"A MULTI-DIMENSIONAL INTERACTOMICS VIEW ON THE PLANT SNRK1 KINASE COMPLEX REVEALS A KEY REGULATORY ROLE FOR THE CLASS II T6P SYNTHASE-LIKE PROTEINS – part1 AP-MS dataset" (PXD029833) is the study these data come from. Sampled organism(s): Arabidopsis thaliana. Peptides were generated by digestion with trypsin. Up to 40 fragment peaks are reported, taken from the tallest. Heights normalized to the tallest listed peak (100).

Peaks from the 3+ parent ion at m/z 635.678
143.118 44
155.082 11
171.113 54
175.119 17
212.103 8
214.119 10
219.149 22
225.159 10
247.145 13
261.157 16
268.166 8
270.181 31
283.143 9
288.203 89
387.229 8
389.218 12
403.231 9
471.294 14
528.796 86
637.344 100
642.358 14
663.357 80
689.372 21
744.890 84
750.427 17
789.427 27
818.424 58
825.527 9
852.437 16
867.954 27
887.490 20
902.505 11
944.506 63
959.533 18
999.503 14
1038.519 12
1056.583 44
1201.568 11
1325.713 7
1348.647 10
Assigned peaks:
| m/z | ion |
|---|---|
| 175.119 | y_1 |
| 288.203 | y_2 |
| 403.231 | y_3 |
| 750.427 | y_6 |
| 887.490 | y_7 |
| 944.506 | y_8 |
| 1325.713 | y_12 |
| 663.357 | y_12²⁺ |
| 744.890 | y_13²⁺ |
| 818.424 | y_14²⁺ |
| 867.954 | y_15²⁺ |
| 171.113 | b_2 |
| 270.181 | b_3 |
| 143.118 | a_2 |
| 155.082 | internal GP |
| 212.103 | internal PN |
| 219.149 | internal VF-CO |
| 247.145 | internal VF |
Peptide call: AVVFYGPNIGHIPHDIR
Confidence: 99%
Alternatives: none
Modified residues: none
Elemental formula: C89H133N25O22
Calculated monoisotopic mass: 1904.0057 Da
Matched intensity: 58%
Bond coverage: 10 of 16
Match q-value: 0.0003
Precursor neutral mass: 1904.012 Da